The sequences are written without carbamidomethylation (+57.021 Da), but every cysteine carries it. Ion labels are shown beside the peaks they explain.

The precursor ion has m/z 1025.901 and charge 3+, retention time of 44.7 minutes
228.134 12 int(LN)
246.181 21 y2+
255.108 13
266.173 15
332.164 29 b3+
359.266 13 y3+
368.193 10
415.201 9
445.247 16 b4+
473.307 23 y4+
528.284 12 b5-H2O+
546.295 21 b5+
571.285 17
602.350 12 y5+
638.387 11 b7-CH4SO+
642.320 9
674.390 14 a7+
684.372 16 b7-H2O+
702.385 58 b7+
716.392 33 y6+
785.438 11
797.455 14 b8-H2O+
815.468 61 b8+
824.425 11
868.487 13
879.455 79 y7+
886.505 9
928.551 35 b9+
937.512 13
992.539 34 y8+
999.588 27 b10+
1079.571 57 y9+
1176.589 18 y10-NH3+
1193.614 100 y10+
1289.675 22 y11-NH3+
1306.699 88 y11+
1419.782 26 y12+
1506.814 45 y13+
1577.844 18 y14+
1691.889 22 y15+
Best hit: LAM[Oxidation]LTGVLLANGTLNASILNSLYNENLVK (99%)
Modified residues: oxidation on M3
Calculated monoisotopic mass: 3074.6686 Da
Intensity explained: 88%
Bonds covered: 21 of 28
Protein's organism: Homo sapiens
Neutral mass: 3074.681 Da
Residues whose order the peaks leave open: L1-M3, G6-V7, N11-L14, V28-K29

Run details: The sample was obtained from Homo sapiens. Sample conditions: strain: HEK293T; material: cells. Enzyme: trypsin. MS/MS fragmentation: HCD.